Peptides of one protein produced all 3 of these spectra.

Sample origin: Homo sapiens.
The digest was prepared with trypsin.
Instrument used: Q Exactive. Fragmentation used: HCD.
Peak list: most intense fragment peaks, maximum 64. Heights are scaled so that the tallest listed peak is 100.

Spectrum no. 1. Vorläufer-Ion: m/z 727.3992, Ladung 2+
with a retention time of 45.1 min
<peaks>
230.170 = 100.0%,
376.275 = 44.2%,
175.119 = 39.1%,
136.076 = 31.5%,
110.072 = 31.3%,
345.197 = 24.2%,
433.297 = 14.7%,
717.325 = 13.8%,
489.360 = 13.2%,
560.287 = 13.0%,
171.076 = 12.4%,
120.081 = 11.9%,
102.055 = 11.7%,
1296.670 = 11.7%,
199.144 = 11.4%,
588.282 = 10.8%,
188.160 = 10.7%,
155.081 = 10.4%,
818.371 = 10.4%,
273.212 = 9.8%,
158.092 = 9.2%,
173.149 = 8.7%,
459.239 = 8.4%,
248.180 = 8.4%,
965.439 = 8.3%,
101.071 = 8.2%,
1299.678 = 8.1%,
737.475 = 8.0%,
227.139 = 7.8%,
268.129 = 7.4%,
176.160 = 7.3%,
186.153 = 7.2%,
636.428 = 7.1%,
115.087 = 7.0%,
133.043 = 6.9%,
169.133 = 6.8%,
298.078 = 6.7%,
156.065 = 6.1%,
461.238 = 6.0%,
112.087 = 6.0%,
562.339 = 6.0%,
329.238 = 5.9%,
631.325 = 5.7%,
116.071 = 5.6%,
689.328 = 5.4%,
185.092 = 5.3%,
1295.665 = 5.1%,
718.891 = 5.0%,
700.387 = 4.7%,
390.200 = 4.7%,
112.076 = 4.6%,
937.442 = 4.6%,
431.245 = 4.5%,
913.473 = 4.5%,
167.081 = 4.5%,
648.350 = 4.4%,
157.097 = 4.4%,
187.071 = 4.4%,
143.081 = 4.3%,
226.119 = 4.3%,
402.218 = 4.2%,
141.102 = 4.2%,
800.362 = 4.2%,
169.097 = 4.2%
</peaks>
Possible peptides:
1) [TMT6plex]-DNEETFLK[TMT6plex] (prob. 99%)
Explained peaks:
230.170,intact tag
376.275,y(1)+
345.197,b(1)+
717.325,b(4)+
489.360,y(2)+
560.287,a(3)+
120.081,F immonium
102.055,E immonium
588.282,b(3)+
818.371,b(5)+
459.239,b(2)+
965.439,b(6)+
737.475,y(4)+
636.428,y(3)+
689.328,a(4)+
718.891,precursor-NH3++
937.442,a(6)+
431.245,a(2)+
800.362,b(5)-H2O+

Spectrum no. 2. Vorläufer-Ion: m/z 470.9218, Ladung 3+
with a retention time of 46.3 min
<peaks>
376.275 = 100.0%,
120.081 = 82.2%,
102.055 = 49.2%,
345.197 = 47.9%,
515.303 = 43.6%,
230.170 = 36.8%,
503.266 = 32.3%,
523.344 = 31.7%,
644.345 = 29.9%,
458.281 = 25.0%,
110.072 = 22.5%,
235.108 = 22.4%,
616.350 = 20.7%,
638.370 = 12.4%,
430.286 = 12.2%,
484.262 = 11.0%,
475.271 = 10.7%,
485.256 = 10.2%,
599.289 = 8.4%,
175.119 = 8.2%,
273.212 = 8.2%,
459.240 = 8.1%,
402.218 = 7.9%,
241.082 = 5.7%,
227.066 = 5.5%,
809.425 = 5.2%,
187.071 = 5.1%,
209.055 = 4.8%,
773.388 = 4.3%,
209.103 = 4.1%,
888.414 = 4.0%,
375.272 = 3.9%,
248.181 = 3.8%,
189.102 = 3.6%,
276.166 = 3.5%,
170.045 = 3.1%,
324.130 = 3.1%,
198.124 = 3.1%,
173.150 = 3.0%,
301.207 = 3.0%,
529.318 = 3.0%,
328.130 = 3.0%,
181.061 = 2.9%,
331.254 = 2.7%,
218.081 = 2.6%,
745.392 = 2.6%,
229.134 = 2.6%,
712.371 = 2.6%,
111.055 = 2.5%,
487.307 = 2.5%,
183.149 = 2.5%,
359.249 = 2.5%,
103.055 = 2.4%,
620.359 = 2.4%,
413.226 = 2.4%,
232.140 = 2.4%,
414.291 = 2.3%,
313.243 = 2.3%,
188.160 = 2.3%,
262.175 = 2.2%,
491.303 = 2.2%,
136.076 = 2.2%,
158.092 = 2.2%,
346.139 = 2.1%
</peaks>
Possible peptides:
1) [TMT6plex]-DLGEEN[Deamidated]FK[TMT6plex] (prob. 99%)
Explained peaks:
376.275,y(1)+
120.081,F immonium
102.055,E immonium
345.197,b(1)+
515.303,b(3)+
230.170,intact tag
523.344,y(2)+
644.345,b(4)+
458.281,b(2)+
616.350,a(4)+
638.370,y(3)+
430.286,a(2)+
187.071,internal GE
773.388,b(5)+
888.414,b(6)+
745.392,a(5)+
487.307,a(3)+
359.249,y(1)-NH3+
620.359,y(3)-H2O+
262.175,y(2)++

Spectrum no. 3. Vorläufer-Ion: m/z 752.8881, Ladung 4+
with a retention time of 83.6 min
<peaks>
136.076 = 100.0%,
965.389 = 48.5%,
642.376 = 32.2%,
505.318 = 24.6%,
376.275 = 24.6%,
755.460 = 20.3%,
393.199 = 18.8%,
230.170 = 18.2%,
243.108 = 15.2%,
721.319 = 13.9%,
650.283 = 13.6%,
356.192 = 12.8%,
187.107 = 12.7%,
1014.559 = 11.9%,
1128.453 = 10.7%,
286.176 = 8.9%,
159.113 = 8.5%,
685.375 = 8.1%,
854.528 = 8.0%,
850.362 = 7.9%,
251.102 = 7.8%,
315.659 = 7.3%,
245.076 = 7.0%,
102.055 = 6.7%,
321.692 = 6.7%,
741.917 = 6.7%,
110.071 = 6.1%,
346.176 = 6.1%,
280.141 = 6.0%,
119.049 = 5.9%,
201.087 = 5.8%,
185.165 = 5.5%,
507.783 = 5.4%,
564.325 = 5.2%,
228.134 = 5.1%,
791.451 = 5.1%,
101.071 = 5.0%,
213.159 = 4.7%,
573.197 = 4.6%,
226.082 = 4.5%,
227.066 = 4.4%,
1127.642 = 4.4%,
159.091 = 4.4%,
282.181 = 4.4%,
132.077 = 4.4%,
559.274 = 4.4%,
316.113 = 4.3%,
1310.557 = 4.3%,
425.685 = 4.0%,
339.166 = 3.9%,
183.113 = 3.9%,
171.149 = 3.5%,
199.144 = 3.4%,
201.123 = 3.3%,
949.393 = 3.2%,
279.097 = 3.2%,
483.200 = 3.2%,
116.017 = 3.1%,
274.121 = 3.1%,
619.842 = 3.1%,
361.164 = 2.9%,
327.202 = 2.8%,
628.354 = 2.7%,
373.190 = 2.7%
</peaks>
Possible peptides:
1) [TMT6plex]-M[Dioxidation]PC[Carbamidomethyl]AEDYLSVVLNQLC[Carbamidomethyl]VLHEK[TMT6plex] (prob. 90%)
Explained peaks:
136.076,Y immonium
965.389,b(6)+
642.376,y(3)+
505.318,y(2)+
376.275,y(1)+
755.460,y(4)+
393.199,b(1)+
230.170,intact tag
243.108,internal NQ
721.319,b(4)+
650.283,b(3)+
356.192,internal LNQ
187.107,internal SV
1014.559,y(6)+
1128.453,b(7)+
286.176,internal SVV
159.113,internal SV-CO
685.375,y(9)++
854.528,y(5)+
850.362,b(5)+
251.102,internal DY-CO
245.076,internal ED
102.055,E immonium
321.692,y(3)++
741.917,y(10)++
110.071,H immonium
201.087,internal AE
185.165,internal VL-CO
507.783,y(6)++
564.325,y(7)++
228.134,internal LN
791.451,y(11)++
101.071,Q immonium
213.159,internal VL
573.197,internal PC[Carbamidomethyl]AED
227.066,internal ED-H2O
1127.642,y(7)+
316.113,internal AED
1310.557,b(9)-H2O+
183.113,internal LS-H2O
171.149,internal VV-CO
199.144,internal VV
201.123,internal LS
279.097,internal DY
274.121,internal LC[Carbamidomethyl]
619.842,y(8)-NH3++
327.202,internal VLN
628.354,y(8)++
373.190,internal LC[Carbamidomethyl]V

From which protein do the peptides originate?
Albumin (ALB, P02768).

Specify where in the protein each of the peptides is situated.
DLGEENFK (37-44), DNEETFLK (153-160), MPCAEDYLSVVLNQLCVLHEK (470-490).

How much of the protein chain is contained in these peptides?
37 of 609 residues, which is 6%.